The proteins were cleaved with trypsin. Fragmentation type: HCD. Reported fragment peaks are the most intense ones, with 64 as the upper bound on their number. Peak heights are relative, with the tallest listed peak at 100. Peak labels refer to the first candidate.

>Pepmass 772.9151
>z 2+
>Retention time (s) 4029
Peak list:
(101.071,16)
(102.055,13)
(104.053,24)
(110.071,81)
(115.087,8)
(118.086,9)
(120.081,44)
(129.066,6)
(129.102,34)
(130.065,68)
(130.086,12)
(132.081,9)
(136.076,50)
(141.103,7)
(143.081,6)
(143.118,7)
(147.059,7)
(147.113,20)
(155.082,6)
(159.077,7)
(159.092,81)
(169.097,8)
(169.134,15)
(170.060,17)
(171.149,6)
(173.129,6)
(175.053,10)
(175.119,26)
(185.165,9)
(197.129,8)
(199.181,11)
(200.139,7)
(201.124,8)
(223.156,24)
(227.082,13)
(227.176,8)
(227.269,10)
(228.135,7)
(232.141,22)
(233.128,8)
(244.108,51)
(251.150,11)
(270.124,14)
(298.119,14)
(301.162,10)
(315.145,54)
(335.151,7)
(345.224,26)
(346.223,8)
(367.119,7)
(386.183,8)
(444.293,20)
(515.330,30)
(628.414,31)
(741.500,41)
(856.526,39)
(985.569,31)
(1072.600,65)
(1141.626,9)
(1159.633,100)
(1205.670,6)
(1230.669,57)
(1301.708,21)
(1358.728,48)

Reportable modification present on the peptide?
Nope.

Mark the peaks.
y1 (175.119), y2 (232.141), y3 (345.224), y4 (444.293), y5 (515.330), y6 (628.414), y7 (741.500), y8 (856.526), y9 (985.569), y10 (1072.600), y11 (1159.633), y12 (1230.669), y13 (1301.708), y14 (1358.728), b2 (244.108), b3 (315.145), b4 (386.183), y11-H2O (1141.626), internal GA-CO (101.071), internal AA-CO (115.087), internal GA (129.066), internal AA (143.081), internal AS (159.077), internal LL-CO (199.181), internal LL (227.176), imm E (102.055), imm W (159.092)

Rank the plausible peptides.
WGAASSEDLLAVIGR
Estimated confidence: 90%
Other candidates: none close

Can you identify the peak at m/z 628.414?
At m/z 628.414: y6, corresponding to the last 6 residues (LAVIGR), charge 1+.

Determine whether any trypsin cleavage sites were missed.
Missed cleavages: none.

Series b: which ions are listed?
b2, b3 and b4.

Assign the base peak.
You are looking at y11 at m/z 1159.633, which corresponds to the last 11 residues (SSEDLLAVIGR), charge 1+.